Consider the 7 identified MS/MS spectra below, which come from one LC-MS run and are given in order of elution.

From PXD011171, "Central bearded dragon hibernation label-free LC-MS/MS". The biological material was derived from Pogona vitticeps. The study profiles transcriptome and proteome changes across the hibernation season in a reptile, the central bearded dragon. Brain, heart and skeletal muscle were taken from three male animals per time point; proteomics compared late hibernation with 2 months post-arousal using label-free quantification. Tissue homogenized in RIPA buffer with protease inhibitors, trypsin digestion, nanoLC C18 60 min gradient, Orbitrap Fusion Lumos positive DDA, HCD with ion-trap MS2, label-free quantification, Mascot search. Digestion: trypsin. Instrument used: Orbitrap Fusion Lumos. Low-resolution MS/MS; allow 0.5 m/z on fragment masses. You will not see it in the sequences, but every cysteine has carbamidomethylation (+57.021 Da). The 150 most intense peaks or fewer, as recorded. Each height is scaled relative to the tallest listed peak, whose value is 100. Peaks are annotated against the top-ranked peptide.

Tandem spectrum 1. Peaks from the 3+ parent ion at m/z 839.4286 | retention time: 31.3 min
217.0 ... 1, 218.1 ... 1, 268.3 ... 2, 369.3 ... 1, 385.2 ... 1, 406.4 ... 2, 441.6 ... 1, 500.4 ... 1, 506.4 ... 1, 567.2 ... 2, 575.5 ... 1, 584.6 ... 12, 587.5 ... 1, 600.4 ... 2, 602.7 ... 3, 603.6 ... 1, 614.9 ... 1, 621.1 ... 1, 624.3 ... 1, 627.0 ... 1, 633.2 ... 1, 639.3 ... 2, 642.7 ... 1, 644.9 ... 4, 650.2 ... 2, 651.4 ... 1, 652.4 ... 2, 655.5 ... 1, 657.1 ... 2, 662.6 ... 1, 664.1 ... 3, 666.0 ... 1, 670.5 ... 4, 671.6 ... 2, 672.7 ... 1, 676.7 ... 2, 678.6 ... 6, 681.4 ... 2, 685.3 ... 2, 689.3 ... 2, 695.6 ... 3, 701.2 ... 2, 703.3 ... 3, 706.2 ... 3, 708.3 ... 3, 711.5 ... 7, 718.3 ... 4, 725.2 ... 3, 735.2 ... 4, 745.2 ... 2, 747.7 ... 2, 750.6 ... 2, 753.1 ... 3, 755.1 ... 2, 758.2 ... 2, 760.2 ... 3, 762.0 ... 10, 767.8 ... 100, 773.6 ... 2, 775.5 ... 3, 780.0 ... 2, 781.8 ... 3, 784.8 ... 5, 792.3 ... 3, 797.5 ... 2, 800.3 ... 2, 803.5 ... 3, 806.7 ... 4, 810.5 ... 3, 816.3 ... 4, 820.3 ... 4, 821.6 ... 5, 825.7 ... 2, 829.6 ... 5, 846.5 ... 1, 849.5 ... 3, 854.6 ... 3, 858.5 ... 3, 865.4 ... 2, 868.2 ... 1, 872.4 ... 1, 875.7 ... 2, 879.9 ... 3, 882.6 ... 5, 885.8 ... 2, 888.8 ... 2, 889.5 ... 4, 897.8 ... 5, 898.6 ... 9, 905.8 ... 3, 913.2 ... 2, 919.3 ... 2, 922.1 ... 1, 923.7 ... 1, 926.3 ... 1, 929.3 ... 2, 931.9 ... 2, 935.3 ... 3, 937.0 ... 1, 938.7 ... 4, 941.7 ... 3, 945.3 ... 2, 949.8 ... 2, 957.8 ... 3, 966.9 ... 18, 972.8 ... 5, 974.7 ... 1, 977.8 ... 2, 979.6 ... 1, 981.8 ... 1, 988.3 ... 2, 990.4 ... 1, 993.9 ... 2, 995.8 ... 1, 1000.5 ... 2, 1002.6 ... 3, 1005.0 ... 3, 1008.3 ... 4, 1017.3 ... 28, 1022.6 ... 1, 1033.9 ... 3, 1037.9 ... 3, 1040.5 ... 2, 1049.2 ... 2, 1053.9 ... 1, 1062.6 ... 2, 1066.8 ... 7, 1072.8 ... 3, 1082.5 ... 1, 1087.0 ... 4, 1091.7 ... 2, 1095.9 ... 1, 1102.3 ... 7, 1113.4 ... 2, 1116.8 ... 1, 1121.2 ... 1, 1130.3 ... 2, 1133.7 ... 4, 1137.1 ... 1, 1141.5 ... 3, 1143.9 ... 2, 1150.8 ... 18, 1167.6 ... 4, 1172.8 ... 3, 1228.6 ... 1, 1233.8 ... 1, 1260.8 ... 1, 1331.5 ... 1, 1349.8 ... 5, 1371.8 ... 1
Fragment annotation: 584.6 y10(2+), 670.5 y12(2+), 689.3 y6, 767.8 y21(3+), 803.5 y7, 966.9 y17(2+), 1017.3 y18(2+), 1102.3 y20(2+), 1150.8 y21(2+), 1167.6 y10, 1349.8 b13
Peptide call: SEPAVTHQKAQGDQHVNRTSLGR [99%]
Modifications: none | Explained intensity: 38% | Bond coverage: 8 of 22 | From protein: Sorbin and SH3 domain-containing protein 2 isoform X1 (SORBS2, A0ABM5GIG9) | Location: 771-793 | Protein's organism: Pogona vitticeps

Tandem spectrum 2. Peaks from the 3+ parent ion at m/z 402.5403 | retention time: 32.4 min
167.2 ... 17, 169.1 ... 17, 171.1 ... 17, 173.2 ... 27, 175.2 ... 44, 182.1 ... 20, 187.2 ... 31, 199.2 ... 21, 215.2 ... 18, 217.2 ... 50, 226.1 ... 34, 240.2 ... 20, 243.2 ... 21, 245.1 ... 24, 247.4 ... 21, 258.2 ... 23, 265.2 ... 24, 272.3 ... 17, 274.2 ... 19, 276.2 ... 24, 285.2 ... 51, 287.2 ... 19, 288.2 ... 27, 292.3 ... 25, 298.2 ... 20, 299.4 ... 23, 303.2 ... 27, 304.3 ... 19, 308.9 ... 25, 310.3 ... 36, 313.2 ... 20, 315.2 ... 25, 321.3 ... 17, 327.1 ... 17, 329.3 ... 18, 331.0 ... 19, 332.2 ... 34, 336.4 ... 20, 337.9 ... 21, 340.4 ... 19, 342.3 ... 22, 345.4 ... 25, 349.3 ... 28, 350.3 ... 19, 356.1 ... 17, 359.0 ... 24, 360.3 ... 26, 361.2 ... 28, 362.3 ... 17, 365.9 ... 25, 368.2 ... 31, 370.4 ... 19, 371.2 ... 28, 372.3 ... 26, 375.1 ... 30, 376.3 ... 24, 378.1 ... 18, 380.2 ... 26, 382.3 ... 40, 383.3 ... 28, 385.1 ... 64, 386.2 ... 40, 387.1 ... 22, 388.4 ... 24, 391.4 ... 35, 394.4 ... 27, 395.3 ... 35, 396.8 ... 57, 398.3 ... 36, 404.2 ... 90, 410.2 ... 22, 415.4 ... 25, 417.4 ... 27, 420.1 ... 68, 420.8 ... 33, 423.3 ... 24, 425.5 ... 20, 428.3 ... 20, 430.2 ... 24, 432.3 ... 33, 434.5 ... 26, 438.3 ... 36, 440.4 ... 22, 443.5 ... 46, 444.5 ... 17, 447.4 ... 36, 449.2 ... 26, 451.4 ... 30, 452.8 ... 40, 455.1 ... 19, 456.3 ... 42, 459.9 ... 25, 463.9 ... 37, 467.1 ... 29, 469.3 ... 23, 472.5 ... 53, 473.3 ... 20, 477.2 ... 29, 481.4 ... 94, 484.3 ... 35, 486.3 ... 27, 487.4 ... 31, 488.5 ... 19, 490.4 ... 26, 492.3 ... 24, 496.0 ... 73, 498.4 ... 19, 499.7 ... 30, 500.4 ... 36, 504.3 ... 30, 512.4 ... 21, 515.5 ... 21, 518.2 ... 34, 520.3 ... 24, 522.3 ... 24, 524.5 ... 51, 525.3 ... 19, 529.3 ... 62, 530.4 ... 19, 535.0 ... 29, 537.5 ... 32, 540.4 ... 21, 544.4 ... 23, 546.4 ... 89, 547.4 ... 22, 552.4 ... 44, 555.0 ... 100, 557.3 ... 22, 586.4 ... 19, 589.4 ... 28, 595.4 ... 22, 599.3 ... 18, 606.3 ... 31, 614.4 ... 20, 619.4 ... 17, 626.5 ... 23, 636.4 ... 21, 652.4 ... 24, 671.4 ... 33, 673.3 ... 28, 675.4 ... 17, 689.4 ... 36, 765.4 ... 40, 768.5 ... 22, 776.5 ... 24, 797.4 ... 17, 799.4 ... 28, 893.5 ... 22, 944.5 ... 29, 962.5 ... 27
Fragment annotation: 217.2 a2, 245.1 b2, 274.2 a3, 310.3 y2, 345.4 y5(2+), 385.1 b7(2+), 396.8 precursor-H2O(3+), 438.3 y3, 452.8 y7(2+), 481.4 y8(2+), 552.4 y4, 555.0 y9(2+), 689.4 y5, 768.5 b7
Peptide call: PFGNTHNKYK [99%]
Modifications: none | Explained intensity: 15% | Bond coverage: 7 of 9 | From protein: Creatine kinase M-type (CKM, A0A6J0T6F6) | Location: 2-11 | Protein's organism: Pogona vitticeps

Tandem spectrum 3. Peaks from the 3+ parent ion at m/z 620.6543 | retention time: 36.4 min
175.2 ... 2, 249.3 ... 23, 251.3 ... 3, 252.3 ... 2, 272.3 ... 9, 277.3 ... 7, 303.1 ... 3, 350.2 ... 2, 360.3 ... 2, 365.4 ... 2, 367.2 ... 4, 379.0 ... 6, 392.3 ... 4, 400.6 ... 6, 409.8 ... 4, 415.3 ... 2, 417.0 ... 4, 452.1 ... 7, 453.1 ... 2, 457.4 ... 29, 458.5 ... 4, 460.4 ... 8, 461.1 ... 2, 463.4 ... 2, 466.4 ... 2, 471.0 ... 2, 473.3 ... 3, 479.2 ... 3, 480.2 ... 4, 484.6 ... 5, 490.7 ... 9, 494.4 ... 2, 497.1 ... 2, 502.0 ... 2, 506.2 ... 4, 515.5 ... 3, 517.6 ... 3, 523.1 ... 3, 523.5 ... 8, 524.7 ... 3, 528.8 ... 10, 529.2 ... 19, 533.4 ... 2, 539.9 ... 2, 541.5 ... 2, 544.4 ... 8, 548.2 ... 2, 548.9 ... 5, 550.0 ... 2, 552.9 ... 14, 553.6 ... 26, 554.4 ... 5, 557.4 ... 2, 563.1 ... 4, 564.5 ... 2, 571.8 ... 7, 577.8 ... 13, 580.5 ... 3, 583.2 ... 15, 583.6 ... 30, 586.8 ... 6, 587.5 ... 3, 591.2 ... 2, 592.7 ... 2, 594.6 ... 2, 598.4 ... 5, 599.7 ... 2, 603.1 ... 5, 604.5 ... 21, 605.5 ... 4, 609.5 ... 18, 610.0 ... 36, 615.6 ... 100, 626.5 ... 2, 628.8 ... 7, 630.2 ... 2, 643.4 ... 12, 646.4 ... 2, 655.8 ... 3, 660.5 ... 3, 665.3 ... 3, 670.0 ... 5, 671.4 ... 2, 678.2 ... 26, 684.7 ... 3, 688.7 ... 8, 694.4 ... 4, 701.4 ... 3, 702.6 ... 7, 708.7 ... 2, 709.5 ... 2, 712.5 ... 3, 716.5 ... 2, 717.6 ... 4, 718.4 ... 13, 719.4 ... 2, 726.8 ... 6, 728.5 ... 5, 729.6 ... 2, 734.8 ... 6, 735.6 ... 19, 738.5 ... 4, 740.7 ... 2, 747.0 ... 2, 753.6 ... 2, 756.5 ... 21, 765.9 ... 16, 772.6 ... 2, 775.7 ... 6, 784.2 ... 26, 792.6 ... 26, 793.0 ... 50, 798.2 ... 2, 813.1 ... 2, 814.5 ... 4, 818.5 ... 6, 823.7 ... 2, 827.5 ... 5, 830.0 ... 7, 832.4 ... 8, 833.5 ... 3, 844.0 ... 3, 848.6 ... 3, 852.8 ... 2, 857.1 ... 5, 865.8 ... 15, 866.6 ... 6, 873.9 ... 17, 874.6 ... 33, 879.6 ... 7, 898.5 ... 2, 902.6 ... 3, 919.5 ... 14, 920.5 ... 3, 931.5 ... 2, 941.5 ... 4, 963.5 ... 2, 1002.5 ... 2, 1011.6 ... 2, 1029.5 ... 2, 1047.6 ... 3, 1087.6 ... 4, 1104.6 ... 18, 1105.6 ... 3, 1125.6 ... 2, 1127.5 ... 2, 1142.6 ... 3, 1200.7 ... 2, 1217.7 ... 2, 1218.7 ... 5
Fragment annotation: 249.3 a2, 272.3 y2, 277.3 b2, 392.3 b3, 457.4 y4, 458.5 y4 iso1, 490.7 y13(3+), 506.2 b4, 528.8 y14(3+), 552.9 y10(2+), 583.2 y15(3+), 604.5 y5, 605.5 y5 iso1, 609.5 y11(2+), 628.8 b11(2+), 643.4 b5, 678.2 y12(2+), 718.4 y6, 719.4 y6 iso1, 756.5 b6, 792.6 y14(2+), 814.5 y7-H2O, 832.4 y7, 833.5 y7 iso1, 873.9 y15(2+), 919.5 y8, 920.5 y8 iso1, 941.5 b8, 1047.6 y9, 1104.6 y10, 1105.6 y10 iso1, 1142.6 b10, 1217.7 y11
Peptide call: LYDNHLGKSNNFGKPR [99%]
Modifications: none | Explained intensity: 33% | Bond coverage: 13 of 15 | From protein: Myosin-6 (LOC110087834, A0ABM5EJ37) | Location: 552-567 | Protein's organism: Pogona vitticeps

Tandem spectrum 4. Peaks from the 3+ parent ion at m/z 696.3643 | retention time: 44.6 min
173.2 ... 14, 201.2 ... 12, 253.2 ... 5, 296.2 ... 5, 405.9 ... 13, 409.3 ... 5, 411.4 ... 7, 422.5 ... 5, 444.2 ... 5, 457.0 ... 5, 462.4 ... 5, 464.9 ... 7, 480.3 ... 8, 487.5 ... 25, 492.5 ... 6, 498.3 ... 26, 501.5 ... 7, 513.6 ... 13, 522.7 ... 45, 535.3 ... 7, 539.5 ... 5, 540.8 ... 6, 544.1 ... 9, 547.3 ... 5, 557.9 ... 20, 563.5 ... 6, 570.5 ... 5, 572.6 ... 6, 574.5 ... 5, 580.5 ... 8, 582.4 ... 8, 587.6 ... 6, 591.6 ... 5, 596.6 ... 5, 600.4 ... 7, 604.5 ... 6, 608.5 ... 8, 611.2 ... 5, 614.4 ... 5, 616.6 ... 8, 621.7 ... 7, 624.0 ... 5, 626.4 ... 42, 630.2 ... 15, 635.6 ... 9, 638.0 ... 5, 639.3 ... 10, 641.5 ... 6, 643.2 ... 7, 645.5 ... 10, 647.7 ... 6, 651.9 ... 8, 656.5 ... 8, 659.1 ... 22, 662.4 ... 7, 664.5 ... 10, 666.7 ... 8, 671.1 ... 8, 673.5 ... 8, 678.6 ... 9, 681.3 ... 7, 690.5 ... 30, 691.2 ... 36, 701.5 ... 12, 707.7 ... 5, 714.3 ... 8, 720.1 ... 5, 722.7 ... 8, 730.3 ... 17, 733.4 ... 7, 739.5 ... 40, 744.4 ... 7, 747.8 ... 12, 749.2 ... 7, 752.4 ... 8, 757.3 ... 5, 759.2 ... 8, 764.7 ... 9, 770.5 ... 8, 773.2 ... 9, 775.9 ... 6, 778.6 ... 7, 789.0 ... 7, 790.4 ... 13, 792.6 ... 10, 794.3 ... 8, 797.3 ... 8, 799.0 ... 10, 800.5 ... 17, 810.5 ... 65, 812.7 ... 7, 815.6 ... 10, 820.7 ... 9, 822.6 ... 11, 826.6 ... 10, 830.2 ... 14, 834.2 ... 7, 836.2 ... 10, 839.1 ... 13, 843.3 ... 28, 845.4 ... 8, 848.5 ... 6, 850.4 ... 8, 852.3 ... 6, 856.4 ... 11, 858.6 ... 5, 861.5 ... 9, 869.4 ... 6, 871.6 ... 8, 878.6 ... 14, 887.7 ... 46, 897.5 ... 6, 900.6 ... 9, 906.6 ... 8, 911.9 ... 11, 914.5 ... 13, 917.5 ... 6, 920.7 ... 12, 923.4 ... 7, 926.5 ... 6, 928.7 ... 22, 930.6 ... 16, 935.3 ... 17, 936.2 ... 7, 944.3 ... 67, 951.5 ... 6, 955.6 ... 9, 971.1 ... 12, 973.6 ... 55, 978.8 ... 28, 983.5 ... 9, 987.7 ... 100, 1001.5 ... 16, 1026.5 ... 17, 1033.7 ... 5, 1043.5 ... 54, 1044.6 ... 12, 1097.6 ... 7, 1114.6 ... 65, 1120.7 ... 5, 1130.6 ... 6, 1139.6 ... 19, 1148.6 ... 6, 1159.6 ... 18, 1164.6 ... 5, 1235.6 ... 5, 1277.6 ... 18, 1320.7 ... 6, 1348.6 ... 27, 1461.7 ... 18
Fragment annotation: 173.2 a2, 201.2 b2, 296.2 b3-H2O, 405.9 y7(2+), 411.4 y3, 487.5 y8(2+), 498.3 y4, 522.7 b9(2+) or y9(2+), 557.9 b10(2+), 580.5 y10(2+), 626.4 y5, 639.3 b11(2+), 690.5 precursor-H2O(3+), 701.5 y12(2+), 739.5 y6, 800.5 b7, 810.5 y7, 839.1 b15(2+), 878.6 y15-H2O(2+), 887.7 y15(2+), 920.7 b16(2+), 944.3 y16(2+), 955.6 y8-H2O, 971.1 b17(2+), 973.6 y8, 987.7 y17(2+), 1043.5 b9, 1114.6 b10, 1159.6 y10, 1277.6 b11, 1348.6 b12, 1461.7 b13
Peptide call: LSISRENQDAYAIKSYTK [99%]
Modifications: none | Explained intensity: 47% | Bond coverage: 15 of 17 | From protein: acetyl-CoA C-acetyltransferase (ACAT1, A0A6J0UHU2) | Location: 193-210 | Protein's organism: Pogona vitticeps

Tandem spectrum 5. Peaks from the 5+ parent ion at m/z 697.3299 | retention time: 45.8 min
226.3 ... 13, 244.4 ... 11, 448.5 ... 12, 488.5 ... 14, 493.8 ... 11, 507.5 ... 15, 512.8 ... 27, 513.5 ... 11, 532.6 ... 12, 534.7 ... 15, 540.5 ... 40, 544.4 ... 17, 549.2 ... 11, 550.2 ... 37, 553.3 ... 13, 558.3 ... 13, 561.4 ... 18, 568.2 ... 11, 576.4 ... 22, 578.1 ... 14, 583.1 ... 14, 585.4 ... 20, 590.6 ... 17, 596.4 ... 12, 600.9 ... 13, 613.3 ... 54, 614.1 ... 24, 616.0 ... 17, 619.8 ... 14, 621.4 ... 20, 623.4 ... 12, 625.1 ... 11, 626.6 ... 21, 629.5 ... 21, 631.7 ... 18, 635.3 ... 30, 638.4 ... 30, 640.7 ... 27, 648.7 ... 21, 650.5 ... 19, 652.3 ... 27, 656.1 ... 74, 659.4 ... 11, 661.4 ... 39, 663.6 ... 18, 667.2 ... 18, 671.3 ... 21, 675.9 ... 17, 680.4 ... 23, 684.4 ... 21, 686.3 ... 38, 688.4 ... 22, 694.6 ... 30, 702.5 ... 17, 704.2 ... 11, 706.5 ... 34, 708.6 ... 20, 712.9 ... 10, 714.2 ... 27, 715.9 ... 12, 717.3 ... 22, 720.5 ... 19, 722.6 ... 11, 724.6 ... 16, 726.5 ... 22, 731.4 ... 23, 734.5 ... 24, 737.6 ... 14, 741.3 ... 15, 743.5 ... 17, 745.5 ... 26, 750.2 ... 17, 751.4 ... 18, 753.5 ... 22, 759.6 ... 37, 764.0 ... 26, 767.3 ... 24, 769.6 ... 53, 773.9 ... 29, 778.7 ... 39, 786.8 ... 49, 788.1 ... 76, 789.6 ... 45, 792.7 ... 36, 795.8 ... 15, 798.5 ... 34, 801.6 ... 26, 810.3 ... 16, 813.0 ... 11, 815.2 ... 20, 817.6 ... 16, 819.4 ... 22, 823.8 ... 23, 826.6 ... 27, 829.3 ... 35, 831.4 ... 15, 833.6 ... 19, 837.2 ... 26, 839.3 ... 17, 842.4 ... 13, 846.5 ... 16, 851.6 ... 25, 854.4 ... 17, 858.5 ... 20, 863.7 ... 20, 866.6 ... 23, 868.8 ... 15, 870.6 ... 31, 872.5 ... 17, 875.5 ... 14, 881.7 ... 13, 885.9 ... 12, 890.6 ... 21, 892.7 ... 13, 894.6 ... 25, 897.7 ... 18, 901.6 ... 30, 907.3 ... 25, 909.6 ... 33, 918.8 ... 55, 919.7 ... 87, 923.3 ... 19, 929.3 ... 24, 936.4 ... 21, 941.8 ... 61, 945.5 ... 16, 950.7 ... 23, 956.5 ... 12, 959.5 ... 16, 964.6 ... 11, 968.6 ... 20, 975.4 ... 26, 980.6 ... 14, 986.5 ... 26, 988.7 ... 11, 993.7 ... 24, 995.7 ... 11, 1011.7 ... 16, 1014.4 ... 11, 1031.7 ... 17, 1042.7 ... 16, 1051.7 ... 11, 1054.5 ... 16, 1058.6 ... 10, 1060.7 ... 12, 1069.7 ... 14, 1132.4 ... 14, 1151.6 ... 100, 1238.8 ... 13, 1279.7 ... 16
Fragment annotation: 561.4 y5, 613.3 y15(3+), 656.1 y16(3+), 661.4 b6, 731.4 y7 or b14(2+), 823.8 b16(2+), 870.6 y14(2+), 872.5 b9 or b17(2+), 894.6 y8, 918.8 y15(2+), 941.8 y25(3+), 1011.7 y17(2+), 1054.5 y9, 1151.6 y10, 1279.7 y11
Peptide call: CGKTLTPGGHAEHDGQPYCHKPCYGILFGPK [99%]
Modifications: only the fixed ones | Explained intensity: 17% | Bond coverage: 10 of 30 | From protein: Cysteine-rich protein 2 (LOC110089733, A0A6J0V8W7) | Location: 155-185 | Protein's organism: Pogona vitticeps

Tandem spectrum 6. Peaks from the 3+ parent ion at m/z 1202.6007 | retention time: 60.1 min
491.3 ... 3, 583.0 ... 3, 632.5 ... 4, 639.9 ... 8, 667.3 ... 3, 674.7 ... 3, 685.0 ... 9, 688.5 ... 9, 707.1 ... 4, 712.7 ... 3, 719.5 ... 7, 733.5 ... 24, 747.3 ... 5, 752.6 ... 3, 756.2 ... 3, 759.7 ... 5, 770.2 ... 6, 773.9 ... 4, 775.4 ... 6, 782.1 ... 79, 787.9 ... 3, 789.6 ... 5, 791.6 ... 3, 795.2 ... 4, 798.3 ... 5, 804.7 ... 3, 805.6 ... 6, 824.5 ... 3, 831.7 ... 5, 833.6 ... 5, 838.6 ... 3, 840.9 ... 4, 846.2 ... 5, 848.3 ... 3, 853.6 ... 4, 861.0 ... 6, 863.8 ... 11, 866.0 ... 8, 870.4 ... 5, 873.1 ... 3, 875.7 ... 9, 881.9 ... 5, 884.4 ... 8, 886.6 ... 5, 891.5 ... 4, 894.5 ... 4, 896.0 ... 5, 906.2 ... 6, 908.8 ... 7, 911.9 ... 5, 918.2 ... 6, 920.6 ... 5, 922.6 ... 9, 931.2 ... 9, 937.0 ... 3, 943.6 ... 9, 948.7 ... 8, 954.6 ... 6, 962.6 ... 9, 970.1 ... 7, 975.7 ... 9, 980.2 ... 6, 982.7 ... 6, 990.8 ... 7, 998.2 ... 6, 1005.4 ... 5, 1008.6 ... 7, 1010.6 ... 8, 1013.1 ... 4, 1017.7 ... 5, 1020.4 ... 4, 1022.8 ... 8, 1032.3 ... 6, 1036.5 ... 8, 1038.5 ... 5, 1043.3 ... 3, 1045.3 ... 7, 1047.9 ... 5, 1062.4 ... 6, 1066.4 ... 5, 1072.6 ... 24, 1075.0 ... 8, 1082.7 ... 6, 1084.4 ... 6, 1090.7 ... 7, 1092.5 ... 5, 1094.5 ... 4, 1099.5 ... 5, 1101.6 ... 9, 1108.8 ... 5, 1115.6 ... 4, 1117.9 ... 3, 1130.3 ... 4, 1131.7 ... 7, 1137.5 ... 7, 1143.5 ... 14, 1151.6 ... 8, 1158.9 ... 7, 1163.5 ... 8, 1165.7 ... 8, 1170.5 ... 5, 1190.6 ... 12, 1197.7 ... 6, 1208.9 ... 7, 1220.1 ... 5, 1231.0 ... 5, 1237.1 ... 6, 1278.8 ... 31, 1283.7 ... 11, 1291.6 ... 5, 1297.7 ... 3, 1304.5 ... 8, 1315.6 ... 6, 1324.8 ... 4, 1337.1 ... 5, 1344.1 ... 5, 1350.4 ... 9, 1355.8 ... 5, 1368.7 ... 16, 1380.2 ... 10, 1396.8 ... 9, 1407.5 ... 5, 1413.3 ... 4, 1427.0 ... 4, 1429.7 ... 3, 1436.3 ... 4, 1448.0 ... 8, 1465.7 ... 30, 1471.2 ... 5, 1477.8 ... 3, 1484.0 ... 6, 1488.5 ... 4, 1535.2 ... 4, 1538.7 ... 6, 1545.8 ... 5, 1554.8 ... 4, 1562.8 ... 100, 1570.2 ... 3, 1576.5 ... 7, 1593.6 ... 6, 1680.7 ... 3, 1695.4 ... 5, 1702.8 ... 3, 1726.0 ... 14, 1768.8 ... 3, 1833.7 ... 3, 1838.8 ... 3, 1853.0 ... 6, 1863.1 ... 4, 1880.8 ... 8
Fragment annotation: 685.0 y14(2+), 688.5 b12(2+), 733.5 y15(2+), 782.1 y16(2+), 833.6 y8, 863.8 y17(2+), 884.4 b16(2+), 975.7 y10, 1072.6 y11, 1143.5 y12, 1278.8 b11, 1368.7 y14, 1465.7 y15, 1538.7 b13, 1562.8 y16, 1726.0 y17, 1880.8 b17
Peptide call: TDTVYRSPIMNPYAASLYPPPQAPAANYPAAAAR [90%]
Modifications: none | Explained intensity: 35% | Bond coverage: 12 of 33 | From protein: Fibulin-5 (FBLN5, A0A6J0UIF8) | Location: 72-105 | Protein's organism: Pogona vitticeps

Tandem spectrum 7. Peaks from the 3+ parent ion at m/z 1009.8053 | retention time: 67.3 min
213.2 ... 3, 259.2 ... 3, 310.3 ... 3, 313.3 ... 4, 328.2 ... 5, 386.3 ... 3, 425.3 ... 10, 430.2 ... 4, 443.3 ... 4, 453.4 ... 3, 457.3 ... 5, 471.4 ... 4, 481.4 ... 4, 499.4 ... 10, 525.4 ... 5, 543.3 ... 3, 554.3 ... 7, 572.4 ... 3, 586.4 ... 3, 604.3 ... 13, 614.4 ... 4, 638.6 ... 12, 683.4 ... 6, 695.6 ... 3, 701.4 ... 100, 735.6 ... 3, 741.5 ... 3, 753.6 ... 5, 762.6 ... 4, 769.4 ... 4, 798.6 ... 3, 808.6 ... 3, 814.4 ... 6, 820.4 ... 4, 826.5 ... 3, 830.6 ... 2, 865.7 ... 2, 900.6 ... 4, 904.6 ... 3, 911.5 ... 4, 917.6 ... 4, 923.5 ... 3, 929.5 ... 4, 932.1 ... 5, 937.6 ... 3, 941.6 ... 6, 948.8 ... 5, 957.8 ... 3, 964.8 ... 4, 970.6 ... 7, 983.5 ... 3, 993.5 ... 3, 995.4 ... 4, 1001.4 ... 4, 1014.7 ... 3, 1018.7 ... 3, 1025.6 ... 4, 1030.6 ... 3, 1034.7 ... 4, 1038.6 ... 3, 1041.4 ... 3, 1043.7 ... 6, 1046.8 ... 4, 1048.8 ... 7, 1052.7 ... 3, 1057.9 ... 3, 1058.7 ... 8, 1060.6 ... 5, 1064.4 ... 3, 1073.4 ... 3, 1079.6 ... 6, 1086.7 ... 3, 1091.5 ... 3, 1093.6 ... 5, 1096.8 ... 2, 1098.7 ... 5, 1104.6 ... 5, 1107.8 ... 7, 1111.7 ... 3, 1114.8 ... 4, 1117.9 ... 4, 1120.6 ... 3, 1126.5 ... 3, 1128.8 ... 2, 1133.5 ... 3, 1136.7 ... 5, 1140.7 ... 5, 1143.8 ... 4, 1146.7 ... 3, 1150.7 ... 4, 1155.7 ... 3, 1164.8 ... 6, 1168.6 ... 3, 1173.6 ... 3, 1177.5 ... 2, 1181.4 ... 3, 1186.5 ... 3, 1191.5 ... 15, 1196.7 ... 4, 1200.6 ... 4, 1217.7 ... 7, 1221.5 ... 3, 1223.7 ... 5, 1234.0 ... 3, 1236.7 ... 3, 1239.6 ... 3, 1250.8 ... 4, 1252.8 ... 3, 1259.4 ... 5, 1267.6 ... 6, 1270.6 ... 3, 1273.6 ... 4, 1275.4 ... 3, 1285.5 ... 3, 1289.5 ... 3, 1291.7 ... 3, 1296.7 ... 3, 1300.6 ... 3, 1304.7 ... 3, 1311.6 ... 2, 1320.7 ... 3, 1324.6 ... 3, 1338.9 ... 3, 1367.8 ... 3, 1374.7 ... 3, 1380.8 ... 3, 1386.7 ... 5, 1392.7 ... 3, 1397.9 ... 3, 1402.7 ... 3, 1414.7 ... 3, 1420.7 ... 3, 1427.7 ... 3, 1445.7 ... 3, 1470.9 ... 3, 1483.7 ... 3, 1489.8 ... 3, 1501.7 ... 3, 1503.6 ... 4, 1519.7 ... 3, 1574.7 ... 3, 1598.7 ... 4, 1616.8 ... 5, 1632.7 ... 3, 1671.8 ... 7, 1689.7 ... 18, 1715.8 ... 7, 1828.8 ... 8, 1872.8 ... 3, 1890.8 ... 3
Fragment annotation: 259.2 y2-H2O, 386.3 b4, 481.4 b5-H2O, 499.4 b5, 604.3 y5, 683.4 y6-H2O, 695.6 b7, 701.4 y6, 814.4 y7, 826.5 b8, 941.6 b9, 1104.6 b10, 1136.7 y10-H2O, 1223.7 y11-H2O, 1267.6 b11, 1427.7 b12, 1689.7 b14
Peptide call: EAKGLPVMDYYCFDPSKIVLPPDDEE [99%]
Modifications: only the fixed ones | Explained intensity: 28% | Bond coverage: 12 of 25 | From protein: NADH dehydrogenase [ubiquinone] 1 beta subcomplex subunit 11, mitochondrial (NDUFB11, A0A6J0U0C5) | Location: 120-145 | Protein's organism: Pogona vitticeps